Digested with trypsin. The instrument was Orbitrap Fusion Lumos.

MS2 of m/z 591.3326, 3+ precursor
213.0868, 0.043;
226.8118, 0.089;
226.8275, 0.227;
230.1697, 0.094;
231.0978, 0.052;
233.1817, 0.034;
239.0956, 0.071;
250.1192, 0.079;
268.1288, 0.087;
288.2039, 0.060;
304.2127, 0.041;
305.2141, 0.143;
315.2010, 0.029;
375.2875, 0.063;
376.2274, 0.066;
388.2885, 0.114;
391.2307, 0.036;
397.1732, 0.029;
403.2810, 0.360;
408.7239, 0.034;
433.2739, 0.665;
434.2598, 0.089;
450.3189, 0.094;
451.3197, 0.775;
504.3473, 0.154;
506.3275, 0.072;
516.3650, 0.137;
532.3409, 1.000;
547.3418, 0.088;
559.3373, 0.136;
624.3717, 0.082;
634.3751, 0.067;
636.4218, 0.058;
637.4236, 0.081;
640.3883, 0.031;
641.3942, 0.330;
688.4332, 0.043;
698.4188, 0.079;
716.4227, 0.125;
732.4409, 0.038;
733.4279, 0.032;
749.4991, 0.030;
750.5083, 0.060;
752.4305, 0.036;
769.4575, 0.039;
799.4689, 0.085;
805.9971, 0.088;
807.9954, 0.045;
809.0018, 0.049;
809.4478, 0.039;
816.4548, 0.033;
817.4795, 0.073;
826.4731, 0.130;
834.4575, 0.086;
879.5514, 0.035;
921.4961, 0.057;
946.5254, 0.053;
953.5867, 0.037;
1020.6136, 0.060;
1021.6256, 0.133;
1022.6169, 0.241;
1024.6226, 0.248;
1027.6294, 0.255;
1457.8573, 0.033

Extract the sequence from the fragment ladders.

Precursor m/z = 591.3326, charge = 3+, neutral mass = 1770.976 Da.

Here is the y series, read from the C-terminus and starting from water plus a proton (19.018):
y1 451.3197: +432.3019 = K(+304.21)
y2 641.3942: +190.0745 = W(+3.99)
y3 769.4575: +128.0633 = Q
y4 826.4731: +57.0156 = G
From: last y ion; to: whole peptide (MH+); difference: 945.51 = a gap, not read here

b ions, from the N-terminus, starting at a proton (1.007):
b1 433.2739: +432.2666 = Q with the terminal +304.21
b2 532.3409: +99.0670 = V
b4 716.4227: +184.0818 = perhaps P + S (order unknown)
b5 817.4795: +101.0568 = T
b6 946.5254: +129.0459 = E

From these steps alone: [TMTpro]-QV<gap 184.0818>TEGQW[Trp->Kynurenin]K[TMTpro].

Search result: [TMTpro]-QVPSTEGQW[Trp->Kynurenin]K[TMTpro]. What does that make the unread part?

The gap of 184.0818 is PS, calculated 184.085.
The whole peptide comes to 1770.976 Da, against 1770.976 measured.

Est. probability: 90%
Fragment assignments: 213.0868 TE-H2O internal; 231.0978 TE internal; 305.2141 cleaved tag; 433.2739 b1; 451.3197 y1; 504.3473 a2; 532.3409 b2; 624.3717 y2-NH3; 641.3942 y2; 688.4332 a4; 698.4188 b4-H2O; 716.4227 b4; 752.4305 y3-NH3; 769.4575 y3; 799.4689 b5-H2O; 809.4478 y4-NH3; 817.4795 b5; 826.4731 y4; 946.5254 b6